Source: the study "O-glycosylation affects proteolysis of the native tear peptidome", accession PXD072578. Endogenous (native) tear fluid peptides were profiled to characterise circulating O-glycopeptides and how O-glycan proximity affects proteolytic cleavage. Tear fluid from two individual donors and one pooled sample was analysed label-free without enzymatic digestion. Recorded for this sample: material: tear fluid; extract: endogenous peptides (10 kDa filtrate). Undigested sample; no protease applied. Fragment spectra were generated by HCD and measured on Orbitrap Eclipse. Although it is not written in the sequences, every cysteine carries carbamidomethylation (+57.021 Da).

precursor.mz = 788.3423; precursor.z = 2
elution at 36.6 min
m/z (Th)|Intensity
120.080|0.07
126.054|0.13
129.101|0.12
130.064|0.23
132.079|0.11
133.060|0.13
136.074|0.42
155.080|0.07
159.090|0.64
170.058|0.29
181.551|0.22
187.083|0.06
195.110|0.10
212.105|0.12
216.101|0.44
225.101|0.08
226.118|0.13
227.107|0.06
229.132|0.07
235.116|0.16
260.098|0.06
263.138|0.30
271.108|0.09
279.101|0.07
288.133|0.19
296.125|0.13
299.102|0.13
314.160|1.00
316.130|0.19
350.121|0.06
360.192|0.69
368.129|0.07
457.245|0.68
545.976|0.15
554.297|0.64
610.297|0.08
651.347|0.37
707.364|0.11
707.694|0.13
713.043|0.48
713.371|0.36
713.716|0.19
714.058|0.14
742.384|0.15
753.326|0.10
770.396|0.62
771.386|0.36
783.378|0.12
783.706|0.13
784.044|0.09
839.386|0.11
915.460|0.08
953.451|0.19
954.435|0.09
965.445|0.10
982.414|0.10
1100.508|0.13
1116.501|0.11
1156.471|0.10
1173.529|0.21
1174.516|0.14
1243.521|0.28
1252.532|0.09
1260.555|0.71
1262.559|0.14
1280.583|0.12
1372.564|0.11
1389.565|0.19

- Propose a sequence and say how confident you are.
    WESGYNTRATNYN (prob. 0.99)

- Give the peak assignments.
  133.06: y1
296.13: y2
839.39: y7
953.45: y8
1116.50: y9
1173.53: y10
1260.56: y11
316.13: b2
1280.58: b11
279.10: y2-NH3
1243.52: y11-NH3
1372.56: y12-NH3
1262.56: b11-H2O
288.13: a2
136.07: imm(Y)
159.09: imm(W)